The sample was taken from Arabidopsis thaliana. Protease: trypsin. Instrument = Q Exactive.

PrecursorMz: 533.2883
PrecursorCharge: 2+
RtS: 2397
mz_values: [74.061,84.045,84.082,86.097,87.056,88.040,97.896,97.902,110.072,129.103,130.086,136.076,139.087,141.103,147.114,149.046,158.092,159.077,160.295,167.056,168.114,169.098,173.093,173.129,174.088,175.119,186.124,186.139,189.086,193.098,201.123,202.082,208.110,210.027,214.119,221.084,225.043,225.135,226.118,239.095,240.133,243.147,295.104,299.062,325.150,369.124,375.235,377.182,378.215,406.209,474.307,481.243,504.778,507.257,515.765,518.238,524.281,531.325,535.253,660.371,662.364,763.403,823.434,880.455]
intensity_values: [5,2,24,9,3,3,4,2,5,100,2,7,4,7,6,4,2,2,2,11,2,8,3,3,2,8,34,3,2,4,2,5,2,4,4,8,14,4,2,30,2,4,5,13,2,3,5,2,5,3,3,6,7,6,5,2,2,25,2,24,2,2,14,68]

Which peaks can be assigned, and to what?
ion	m/z
y1	175.119
y3	375.235
y4	474.307
y5	531.325
y6	660.371
y7	823.434
y8	880.455
y9++	504.778
b2	186.124
b3	243.147
b4	406.209
b5	535.253
y1-NH3	158.092
b2-H2O	168.114
b2-NH3	169.098
b3-H2O	225.135
b3-NH3	226.118
a4	378.215
a5	507.257
p-H2O++	524.281
VT-CO internal	173.129
VT internal	201.123
immonium T	74.061
immonium E-H2O	84.045
immonium K-NH3	84.082
immonium Y	136.076

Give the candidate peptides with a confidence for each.
* GKGYEGVVTR	99%

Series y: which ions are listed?
y1, y3, y4, y5, y6, y7, y8 and y9.

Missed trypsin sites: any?
1, located after K2.

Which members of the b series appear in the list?
b2, b3, b4 and b5.